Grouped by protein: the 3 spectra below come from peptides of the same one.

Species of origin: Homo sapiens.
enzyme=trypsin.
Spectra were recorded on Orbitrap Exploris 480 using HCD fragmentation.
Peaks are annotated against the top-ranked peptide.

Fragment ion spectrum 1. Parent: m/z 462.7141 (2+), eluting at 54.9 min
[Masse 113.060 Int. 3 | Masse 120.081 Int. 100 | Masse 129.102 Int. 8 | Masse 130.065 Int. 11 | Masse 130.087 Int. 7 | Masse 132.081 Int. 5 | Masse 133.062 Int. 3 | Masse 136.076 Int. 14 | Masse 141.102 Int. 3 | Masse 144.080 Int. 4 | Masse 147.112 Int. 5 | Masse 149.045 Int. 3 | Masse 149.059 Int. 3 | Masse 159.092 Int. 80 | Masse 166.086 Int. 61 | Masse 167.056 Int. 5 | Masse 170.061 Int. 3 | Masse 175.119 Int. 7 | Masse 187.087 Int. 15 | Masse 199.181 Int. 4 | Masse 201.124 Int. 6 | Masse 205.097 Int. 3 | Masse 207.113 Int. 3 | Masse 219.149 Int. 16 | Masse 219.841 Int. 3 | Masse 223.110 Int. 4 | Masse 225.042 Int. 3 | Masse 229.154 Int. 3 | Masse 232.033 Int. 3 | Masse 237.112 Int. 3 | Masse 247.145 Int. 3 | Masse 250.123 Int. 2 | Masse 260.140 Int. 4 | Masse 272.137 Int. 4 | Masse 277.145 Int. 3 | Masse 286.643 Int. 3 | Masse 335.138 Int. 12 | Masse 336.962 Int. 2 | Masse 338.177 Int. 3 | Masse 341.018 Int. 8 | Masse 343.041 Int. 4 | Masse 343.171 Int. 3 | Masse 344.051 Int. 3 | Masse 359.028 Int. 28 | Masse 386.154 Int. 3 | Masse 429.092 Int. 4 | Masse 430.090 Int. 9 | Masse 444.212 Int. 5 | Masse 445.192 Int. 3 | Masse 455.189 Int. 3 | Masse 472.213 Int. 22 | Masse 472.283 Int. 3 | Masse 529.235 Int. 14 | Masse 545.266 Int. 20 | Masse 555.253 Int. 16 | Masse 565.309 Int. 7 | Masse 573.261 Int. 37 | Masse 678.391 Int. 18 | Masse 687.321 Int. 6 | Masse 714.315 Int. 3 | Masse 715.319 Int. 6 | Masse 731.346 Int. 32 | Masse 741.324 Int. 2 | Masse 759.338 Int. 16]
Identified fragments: 120.081 -> imm(F), 159.092 -> imm(W), 166.086 -> y1, 272.137 -> b2, 343.171 -> b3, 455.189 -> b4-NH3, 472.213 -> b4, 545.266 -> a5, 555.253 -> b5-H2O, 573.261 -> b5, 731.346 -> a6, 741.324 -> b6-H2O, 759.338 -> b6
Suggested sequence: RDAETWF
Assignment confidence: 95%

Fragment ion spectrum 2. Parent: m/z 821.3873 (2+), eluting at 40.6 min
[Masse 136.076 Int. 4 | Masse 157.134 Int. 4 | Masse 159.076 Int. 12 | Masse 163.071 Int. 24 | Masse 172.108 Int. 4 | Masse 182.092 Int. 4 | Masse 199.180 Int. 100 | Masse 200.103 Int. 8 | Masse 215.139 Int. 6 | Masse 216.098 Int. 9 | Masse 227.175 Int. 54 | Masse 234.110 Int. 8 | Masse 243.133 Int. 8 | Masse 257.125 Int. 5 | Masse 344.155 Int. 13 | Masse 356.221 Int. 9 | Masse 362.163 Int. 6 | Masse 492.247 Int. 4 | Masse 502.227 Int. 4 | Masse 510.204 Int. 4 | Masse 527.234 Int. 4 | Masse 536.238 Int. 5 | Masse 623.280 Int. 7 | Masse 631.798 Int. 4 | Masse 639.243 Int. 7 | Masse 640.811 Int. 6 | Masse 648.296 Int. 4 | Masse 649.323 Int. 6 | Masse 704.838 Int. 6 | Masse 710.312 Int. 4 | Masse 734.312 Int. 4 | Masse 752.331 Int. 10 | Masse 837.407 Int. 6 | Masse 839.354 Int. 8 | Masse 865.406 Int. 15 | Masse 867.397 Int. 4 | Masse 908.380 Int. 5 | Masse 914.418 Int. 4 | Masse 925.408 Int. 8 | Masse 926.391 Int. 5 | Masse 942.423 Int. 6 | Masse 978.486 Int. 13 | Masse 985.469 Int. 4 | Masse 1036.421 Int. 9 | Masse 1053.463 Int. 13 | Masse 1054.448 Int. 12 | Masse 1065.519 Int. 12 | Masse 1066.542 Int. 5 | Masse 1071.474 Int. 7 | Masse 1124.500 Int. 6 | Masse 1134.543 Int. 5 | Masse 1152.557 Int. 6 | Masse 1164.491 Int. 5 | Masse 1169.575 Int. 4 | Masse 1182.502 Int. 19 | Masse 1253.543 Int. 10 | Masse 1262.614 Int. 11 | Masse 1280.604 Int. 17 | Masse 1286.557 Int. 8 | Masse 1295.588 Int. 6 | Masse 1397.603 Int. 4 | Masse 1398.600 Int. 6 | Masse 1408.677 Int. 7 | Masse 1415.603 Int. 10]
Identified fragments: 159.076 -> int(AS), 163.071 -> y2, 172.108 -> int(QA-CO), 199.180 -> a2, 200.103 -> int(QA), 215.139 -> int(LE-CO), 216.098 -> y3-H2O, 227.175 -> b2, 234.110 -> y3, 243.133 -> int(LE), 257.125 -> int(QQ), 344.155 -> y4-H2O, 356.221 -> b3, 362.163 -> y4, 631.798 -> b12-H2O++, 640.811 -> b12++, 704.838 -> b13++, 837.407 -> a8, 865.406 -> b8, 914.418 -> y9, 978.486 -> b9, 985.469 -> y10, 1065.519 -> b10, 1134.543 -> b11-H2O, 1152.557 -> b11, 1262.614 -> b12-H2O, 1280.604 -> b12, 1286.557 -> y13, 1397.603 -> y14-H2O, 1398.600 -> y14-H2O M+1, 1408.677 -> b13, 1415.603 -> y14
Suggested sequence: LLEGEDAHLSSQQASG
Assignment confidence: 99%

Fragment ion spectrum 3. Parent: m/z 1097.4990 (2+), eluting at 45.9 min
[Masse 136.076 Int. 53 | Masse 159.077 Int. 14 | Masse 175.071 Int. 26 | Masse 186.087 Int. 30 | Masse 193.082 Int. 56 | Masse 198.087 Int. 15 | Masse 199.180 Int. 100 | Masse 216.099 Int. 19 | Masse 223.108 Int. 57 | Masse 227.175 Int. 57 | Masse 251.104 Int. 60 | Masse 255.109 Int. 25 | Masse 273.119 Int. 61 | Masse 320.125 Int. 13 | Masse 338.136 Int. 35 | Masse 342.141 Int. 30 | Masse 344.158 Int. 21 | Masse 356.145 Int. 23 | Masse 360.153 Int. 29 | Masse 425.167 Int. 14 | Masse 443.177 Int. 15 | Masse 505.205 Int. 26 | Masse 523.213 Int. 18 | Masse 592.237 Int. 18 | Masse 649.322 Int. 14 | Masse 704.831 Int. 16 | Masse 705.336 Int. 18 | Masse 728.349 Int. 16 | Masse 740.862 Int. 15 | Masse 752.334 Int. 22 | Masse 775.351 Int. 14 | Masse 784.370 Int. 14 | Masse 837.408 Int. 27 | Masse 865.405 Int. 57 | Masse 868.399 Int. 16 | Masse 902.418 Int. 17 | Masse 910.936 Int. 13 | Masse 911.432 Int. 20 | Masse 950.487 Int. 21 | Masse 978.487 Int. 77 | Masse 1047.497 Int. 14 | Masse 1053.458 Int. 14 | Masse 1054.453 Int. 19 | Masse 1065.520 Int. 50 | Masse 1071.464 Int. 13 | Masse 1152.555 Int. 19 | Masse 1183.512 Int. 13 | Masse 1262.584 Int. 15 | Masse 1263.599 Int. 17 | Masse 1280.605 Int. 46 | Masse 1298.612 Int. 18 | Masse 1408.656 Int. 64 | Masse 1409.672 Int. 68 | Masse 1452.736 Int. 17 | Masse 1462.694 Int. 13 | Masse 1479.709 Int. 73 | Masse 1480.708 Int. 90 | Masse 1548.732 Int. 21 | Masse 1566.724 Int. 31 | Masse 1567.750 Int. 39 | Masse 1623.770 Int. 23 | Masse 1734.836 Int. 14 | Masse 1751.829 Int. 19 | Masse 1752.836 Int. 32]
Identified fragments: 136.076 -> imm(Y), 159.077 -> int(AS), 175.071 -> y2-H2O, 186.087 -> int(GQ), 193.082 -> y2, 198.087 -> int(SQ-H2O), 199.180 -> a2, 216.099 -> int(SQ), 223.108 -> int(SY-CO), 227.175 -> b2, 251.104 -> int(SY), 255.109 -> int(SGQ-H2O), 273.119 -> int(SGQ), 338.136 -> y3-H2O, 344.158 -> int(SQQ), 356.145 -> y3, 360.153 -> int(SGQS), 425.167 -> y4-H2O, 443.177 -> y4, 704.831 -> b13++, 705.336 -> b13++ M+1, 728.349 -> b7, 775.351 -> b15-NH3++, 837.408 -> a8, 865.405 -> b8, 910.936 -> b18-H2O++, 911.432 -> b18-NH3++, 950.487 -> a9, 978.487 -> b9, 1047.497 -> b10-H2O, 1065.520 -> b10, 1152.555 -> b11, 1262.584 -> b12-H2O, 1263.599 -> b12-NH3, 1280.605 -> b12, 1408.656 -> b13, 1462.694 -> b14-NH3, 1479.709 -> b14, 1480.708 -> b14 M+1, 1548.732 -> b15-H2O, 1566.724 -> b15, 1623.770 -> b16, 1751.829 -> b17, 1752.836 -> b17 M+1
Suggested sequence: LLEGEDAHLSSQQASGQSYSS
Assignment confidence: 99%

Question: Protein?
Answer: Keratin, type I cytoskeletal 16 (KRT16, P08779).

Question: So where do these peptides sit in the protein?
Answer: RDAETWF (302-308), LLEGEDAHLSSQQASG (420-435), LLEGEDAHLSSQQASGQSYSS (420-440).

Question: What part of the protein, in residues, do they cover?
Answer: The sequence coverage is 28 of 473 residues, equal to 6%.